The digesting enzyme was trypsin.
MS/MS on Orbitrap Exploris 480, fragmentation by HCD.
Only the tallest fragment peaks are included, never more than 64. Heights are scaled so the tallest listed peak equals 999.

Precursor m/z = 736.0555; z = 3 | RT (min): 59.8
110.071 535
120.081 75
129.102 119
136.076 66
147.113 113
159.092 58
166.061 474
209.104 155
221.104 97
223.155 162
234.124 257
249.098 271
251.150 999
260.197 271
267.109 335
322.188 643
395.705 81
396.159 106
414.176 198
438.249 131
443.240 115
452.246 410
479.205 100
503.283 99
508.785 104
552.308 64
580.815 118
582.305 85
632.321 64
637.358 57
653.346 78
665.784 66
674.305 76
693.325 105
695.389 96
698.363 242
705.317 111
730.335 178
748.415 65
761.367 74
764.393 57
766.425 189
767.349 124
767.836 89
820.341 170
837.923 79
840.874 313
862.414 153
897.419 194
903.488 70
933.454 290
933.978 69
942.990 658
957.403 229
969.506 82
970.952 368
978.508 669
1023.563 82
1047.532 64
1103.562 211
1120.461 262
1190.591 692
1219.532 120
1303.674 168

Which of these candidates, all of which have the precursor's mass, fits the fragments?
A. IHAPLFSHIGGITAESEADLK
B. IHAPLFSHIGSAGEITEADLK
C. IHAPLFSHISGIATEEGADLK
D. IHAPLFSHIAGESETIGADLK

Option C. Matched b and y ions: 15 for A, 15 for B, 23 for C and 15 for D.

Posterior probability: 99%
Annotation:
Imm-H: 110.071
Imm-F: 120.081
y_1-18: 129.102
y_1: 147.113
internal-HA: 209.104
a_2: 223.155
b_2: 251.150
y_2: 260.197
b_3: 322.188
b_8-18^2: 443.240
b_8^2: 452.246
y_5: 503.283
b_9^2: 508.785
b_10^2: 552.308
b_11^2: 580.815
internal-PLFSH: 582.305
y_6: 632.321
b_12^2: 637.358
internal-PLFSHI: 695.389
y_20^3: 698.363
b_7-18: 748.415
y_7: 761.367
y_15^2: 764.393
b_7: 766.425
y_16^2: 837.923
y_8: 862.414
b_8: 903.488
y_9: 933.454
y_18-18^2: 933.978
y_18^2: 942.990
y_19-18^2: 969.506
y_19^2: 978.508
y_11: 1103.562
y_12: 1190.591
y_13: 1303.674
Likely also present: EHFIFWQVYHDSEEGQR [z=3] - b_2 267.109, b_3 414.176, y_6 705.317, y_7 820.341, y_8 957.403, y_9 1120.461, y_10 1219.532